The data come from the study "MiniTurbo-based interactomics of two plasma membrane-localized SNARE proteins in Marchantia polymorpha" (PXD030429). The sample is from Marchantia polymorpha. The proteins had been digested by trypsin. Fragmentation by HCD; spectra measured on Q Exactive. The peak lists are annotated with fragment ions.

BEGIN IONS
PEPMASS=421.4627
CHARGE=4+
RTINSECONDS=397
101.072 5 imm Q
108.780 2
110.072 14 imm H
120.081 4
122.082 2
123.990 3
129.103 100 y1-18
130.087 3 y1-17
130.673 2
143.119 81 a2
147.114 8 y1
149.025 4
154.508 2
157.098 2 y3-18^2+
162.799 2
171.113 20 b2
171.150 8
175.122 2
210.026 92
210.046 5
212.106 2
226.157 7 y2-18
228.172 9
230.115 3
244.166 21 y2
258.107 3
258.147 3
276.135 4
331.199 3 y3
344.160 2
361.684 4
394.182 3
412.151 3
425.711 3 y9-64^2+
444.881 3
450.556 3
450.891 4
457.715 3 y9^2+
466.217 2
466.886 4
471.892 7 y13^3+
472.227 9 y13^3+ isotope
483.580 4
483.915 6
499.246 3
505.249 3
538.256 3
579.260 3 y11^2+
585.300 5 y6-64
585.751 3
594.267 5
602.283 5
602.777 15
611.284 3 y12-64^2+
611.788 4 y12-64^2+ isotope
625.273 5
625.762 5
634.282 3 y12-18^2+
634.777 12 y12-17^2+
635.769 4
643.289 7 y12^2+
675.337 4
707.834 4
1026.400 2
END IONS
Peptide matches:
1. AVVKQENGAHM(ox)NGSPK	99%
Modified residues: oxidation on M11 | Molecular formula: C69H115N23O24S | Precursor mass error: +0.6 ppm | Explained intensity: 56% | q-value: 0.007 | Protein's organism: Marchantia polymorpha